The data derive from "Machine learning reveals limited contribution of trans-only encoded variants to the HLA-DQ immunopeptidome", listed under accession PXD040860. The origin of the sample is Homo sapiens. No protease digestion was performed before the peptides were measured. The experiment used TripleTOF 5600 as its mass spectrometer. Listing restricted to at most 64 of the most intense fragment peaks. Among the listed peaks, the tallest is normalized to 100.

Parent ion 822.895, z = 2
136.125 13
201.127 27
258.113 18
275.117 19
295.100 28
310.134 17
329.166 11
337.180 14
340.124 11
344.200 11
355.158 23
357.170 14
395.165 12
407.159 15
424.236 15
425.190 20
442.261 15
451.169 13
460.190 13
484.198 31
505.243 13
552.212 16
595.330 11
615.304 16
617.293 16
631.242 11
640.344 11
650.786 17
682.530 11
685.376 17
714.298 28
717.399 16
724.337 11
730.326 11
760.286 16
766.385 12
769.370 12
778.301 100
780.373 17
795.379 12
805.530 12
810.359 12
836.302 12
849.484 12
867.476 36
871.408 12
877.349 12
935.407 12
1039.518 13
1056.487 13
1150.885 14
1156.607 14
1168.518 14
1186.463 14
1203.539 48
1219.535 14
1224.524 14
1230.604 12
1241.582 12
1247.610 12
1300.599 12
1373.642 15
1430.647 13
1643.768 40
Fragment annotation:
y2 +M[+15.9949]E: 295.100
y4 +QE: 552.212
y6 +PE: 778.301
y7 +V: 877.349
y10 +PTQ: 1203.539
b2 +SI: 201.127
b4 +LQ: 442.261
b6 +PT: 640.344
b8 +QV: 867.476
y6-CH4SO: 714.298
y6-H2O: 760.286
y10-NH3: 1186.463
b8-H2O: 849.484
internal PEQEM[+15.9949]: 631.242
Rank 1: SILQPTQVPEQEM[+15.9949]E [confident]
Calculated monoisotopic mass: 1643.7713 Da; Explained intensity: 34%; Bonds covered: 7 of 13; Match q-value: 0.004; Source protein: Tumor necrosis factor receptor superfamily member 10B (TNFRSF10B, O14763); Position in protein: 277-290; Measured neutral mass: 1643.775 Da; Stretches of unproven order: S1-I2, L3-Q4, P5-T6, P9-E10, Q11-E12, M13-E14